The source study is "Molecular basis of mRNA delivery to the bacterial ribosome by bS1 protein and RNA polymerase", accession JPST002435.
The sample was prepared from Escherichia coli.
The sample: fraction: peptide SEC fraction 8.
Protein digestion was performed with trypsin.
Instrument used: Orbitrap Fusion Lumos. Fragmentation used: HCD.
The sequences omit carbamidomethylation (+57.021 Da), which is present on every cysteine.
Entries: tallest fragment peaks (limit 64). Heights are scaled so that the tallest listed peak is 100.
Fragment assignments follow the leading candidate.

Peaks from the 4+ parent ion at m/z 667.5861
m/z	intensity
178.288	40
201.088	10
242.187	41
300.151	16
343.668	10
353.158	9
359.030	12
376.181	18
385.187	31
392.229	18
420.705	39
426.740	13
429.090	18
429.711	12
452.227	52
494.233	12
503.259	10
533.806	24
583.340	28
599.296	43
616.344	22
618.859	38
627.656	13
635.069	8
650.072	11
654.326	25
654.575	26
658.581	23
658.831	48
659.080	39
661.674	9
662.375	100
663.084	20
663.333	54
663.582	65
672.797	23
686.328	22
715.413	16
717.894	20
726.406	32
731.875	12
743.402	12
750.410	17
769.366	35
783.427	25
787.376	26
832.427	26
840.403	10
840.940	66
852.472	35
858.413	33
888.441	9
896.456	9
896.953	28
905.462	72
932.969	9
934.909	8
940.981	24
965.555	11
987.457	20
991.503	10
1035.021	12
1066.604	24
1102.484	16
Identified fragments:
- y4, 503.259
- y5, 616.344
- y6, 715.413
- y7, 852.472
- y7 2+, 426.740
- y8, 965.555
- y9, 1066.604
- y9 2+, 533.806
- y10 2+, 583.340
- y11 2+, 618.859
- y12 2+, 662.375
- y13 2+, 726.406
- y14 2+, 783.427
- y15 2+, 840.940
- y16 2+, 905.462
- y17 2+, 940.981
- y17 3+, 627.656
- y18 2+, 991.503
- y19 2+, 1035.021
- b3, 353.158
- b4, 452.227
- b5, 599.296
- b5 2+, 300.151
- b6, 686.328
- b6 2+, 343.668
- b7, 787.376
- b8, 858.413
- b8 2+, 429.711
- b9, 987.457
- b9 2+, 494.233
- b10, 1102.484
- b12 2+, 672.797
- y13-NH3 2+, 717.894
- y15-NH3 2+, 832.427
- y16-H2O 2+, 896.456
- y16-NH3 2+, 896.953
- b7-H2O, 769.366
- b7-H2O 2+, 385.187
- b8-H2O, 840.403
- b8-H2O 2+, 420.705
- prec-H2O 4+, 663.084
- prec-NH3 4+, 663.333
- internal AE, 201.088
- prec-NH3 4+ iso1, 663.582
Proposed peptides:
#1 HSQVFSTAEDNQSAVTIHVLQGE[+14.0157]R [moderate, 80%]
#2 something unlisted [very low, 20%]